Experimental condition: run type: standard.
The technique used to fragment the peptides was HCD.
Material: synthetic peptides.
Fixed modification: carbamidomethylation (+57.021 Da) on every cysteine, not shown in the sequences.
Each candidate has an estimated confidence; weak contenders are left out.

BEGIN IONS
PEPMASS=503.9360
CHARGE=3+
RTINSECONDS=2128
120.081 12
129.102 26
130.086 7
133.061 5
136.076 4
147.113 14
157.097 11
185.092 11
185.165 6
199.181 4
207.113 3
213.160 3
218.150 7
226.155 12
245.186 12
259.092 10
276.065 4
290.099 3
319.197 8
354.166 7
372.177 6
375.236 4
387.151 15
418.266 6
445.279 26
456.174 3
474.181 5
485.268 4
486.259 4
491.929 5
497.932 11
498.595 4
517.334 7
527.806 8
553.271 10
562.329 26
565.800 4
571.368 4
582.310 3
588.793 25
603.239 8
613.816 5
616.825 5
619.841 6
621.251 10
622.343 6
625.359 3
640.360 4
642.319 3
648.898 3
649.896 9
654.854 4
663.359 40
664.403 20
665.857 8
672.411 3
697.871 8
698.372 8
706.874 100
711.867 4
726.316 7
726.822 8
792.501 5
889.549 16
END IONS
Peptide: PSSDSFPKFVVTAK
Confidence: firm, 99%
Precursor neutral mass: 1508.786 Da
Matched peaks: y13++ 706.87; y12++ 663.36; y10++ 562.33; y8++ 445.28; y1-H2O 129.10; y6 664.40; y8 889.55; b4 387.15; y1 147.11; internal PK 226.16; immonium F 120.08; a2 157.10; prec-H2O+++ 497.93; b2 185.09; b6 621.25; y13-H2O++ isotope 698.37; y13-H2O++ 697.87; y3 319.20; b6-H2O 603.24; y2 218.15; y5 517.33; y1-NH3 130.09; y11++ 619.84; y4 418.27; y7 792.50; b5 474.18; internal KFV 375.24; b5-H2O 456.17; internal SSD 290.10; internal PKFVVT 672.41